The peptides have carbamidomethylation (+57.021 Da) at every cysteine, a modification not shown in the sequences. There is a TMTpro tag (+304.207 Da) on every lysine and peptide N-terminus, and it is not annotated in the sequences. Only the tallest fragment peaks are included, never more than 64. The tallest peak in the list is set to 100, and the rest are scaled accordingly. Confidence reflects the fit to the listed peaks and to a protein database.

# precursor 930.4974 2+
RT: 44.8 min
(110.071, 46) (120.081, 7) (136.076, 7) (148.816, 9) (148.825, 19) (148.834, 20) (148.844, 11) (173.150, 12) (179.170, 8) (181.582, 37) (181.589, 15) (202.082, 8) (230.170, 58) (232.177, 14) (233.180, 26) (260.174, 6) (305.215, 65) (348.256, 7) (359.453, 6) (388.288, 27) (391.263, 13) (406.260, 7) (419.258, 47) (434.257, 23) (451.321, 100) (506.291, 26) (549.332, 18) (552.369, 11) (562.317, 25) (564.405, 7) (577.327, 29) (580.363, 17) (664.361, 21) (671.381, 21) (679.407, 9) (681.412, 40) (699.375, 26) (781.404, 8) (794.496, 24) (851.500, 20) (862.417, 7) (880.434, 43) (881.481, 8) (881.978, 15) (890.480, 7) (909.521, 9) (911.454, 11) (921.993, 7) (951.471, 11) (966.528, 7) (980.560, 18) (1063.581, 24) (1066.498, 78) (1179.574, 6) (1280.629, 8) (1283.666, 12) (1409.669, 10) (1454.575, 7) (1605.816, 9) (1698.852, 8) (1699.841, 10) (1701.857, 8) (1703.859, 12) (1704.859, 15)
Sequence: NSASTDADITEK (very high, 99%)
Modified residues: only the fixed ones; Molecular formula: C65[13C]14H132N16[15N]4O30; Calculated mass: 1858.9769 Da; Mass error: +1.8 ppm; Bond coverage: 10 of 11; Protein match: 60S ribosomal protein L3 (PF3D7_1027800, Q8IJC6); Location: 289-300; Taxon: Plasmodium falciparum
Assigned peaks: 305.215 [cleaved tag]; 391.263 [a1]; 419.258 [b1]; 451.321 [y1]; 506.291 [b2]; 549.332 [a3]; 577.327 [b3]; 580.363 [y2]; 664.361 [b4]; 681.412 [y3]; 794.496 [y4]; 862.417 [b6-H2O]; 880.434 [b6]; 909.521 [y5]; 951.471 [b7]; 980.560 [y6]; 1066.498 [b8]; 1179.574 [b9]; 1280.629 [b10]; 1283.666 [y9]; 1409.669 [b11]

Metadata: Biological source: Plasmodium falciparum 3D7. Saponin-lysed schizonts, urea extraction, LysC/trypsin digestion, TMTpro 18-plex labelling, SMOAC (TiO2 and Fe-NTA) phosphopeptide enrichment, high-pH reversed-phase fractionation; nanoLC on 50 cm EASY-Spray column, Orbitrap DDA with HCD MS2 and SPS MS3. Recorded for this sample: strain: 3D7; material: schizonts; treatment: compound 2 for 2 h then washout for 15 min; extract: phosphopeptides (SMOAC TiO2 and Fe-NTA), high pH reversed-phase fraction; tmt mix: PKG-GFP control, pkg T695A and pkg T695E lines (rapamycin treated), 3 biological x 2 technical replicates; fraction: 4. The protease here was trypsin. Setup: Orbitrap Eclipse, HCD.